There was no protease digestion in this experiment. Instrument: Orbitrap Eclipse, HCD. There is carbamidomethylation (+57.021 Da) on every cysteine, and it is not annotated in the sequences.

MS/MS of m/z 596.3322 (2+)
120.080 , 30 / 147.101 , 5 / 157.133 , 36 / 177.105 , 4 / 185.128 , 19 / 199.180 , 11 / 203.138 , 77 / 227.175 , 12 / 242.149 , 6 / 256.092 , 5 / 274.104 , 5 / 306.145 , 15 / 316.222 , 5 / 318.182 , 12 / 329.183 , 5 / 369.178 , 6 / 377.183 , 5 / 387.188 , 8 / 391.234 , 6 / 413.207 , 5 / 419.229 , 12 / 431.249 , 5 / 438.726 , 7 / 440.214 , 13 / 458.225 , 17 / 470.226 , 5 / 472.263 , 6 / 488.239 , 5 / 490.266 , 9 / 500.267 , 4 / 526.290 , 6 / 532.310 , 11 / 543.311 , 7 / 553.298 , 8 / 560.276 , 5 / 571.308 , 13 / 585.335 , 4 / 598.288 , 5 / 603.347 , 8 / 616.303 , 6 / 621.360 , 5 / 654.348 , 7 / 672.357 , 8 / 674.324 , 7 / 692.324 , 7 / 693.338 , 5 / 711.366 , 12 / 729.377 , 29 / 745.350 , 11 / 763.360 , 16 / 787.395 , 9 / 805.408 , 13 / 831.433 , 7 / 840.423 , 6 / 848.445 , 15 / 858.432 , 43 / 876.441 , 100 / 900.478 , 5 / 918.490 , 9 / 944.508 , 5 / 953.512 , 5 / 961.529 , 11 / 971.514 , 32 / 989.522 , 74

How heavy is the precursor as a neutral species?
1190.650 Da, where the mass equals 2 times (m/z − 1.00728).

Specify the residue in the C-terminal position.
Alanine, written A.

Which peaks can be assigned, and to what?
| m/z | ion |
|---|---|
| 876.441 | b9 |
| 203.138 | y2 |
| 989.522 | b10 |
| 858.432 | b9-H2O |
| 157.133 | a2 |
| 971.514 | b10-H2O |
| 120.080 | imm F |
| 729.377 | b8 |
| 185.128 | b2 |
| 458.225 | b5 |
| 306.145 | int. TGF |
| 848.445 | a9 |
| 571.308 | b6 |
| 440.214 | b5-H2O |
| 318.182 | int. GFL |
| 419.229 | int. ITGF |
| 227.175 | int. LL |
| 711.366 | b8-H2O |
| 199.180 | int. LL-CO |
| 961.529 | a10 |
| 603.347 | y6-H2O |
| 387.188 | int. LGSE |
| 672.357 | b7 |
| 553.298 | b6-H2O |
| 543.311 | a6 |
| 654.348 | b7-H2O |
| 242.149 | b3 |
| 316.222 | y3 |
| 621.360 | y6 |
| 274.104 | int. GSE |
| 256.092 | int. GSE-H2O |
| 329.183 | b4 |

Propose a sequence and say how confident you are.
ALGSEITGFLLA
Confidence: 0.99

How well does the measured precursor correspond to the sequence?
theoretical_mz=596.3346; error=-4.1 ppm.

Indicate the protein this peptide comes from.
Secretoglobin family 1D member 1 (SCGB1D1, O95968), residues 26 to 37.

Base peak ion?
The signal at m/z 876.441 corresponds to b9, namely the first 9 residues (ALGSEITGF), charge 1+.